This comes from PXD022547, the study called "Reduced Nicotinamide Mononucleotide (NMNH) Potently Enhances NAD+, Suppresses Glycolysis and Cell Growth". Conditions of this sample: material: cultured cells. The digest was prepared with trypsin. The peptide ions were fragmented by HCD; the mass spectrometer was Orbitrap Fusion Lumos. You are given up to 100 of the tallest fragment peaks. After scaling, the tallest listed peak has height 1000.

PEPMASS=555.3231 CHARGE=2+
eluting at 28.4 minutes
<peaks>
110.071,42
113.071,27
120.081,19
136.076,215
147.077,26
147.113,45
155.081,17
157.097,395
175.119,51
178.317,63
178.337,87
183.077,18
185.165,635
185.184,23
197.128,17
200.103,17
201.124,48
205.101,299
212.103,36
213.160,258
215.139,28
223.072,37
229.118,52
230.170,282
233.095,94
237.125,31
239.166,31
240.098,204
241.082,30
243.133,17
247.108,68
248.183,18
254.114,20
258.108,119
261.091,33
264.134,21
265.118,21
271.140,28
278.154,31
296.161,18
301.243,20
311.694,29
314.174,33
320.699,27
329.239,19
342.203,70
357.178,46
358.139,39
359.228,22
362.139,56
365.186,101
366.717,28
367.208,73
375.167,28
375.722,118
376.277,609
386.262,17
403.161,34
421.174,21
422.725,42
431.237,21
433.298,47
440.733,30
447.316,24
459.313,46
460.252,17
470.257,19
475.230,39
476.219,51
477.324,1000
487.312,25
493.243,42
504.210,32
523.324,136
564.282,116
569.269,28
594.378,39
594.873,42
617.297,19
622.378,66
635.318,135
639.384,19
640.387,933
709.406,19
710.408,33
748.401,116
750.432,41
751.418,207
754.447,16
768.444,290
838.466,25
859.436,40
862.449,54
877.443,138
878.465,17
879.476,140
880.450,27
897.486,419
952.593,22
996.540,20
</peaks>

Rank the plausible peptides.
* LVEQYTK(tmt): 0.99

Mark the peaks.
imm Y at 136.08 | a2 at 185.17 | int. VE-CO at 201.12 | b2 at 213.16 | int. VE at 229.12 | tag ion at 230.17 | int. YT-CO at 237.13 | int. EQ-H2O at 240.10 | int. YT-H2O at 247.11 | int. EQ at 258.11 | int. YT at 265.12 | b3 at 342.20 | int. VEQ at 357.18 | y4-H2O^2+ at 375.72 | y1 at 376.28 | int. EQY-H2O at 403.16 | int. EQY at 421.17 | y5-NH3^2+ at 440.73 | y2-H2O at 459.31 | b4 at 470.26 | y2 at 477.32 | y3-H2O at 622.38 | y3 at 640.39 | y4-H2O at 750.43 | y4-NH3 at 751.42 | y4 at 768.44 | y5-H2O at 879.48 | y5-NH3 at 880.45 | y5 at 897.49

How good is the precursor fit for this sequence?
Since the calculated m/z is 555.3238, the error works out to -1.3 ppm.

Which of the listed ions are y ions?
y1, y2, y3, y4 and y5.

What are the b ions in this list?
b2, b3 and b4.

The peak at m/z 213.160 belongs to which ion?
The peak at m/z 213.160 comes from b2, that is, the first 2 residues (LV), charge 1+.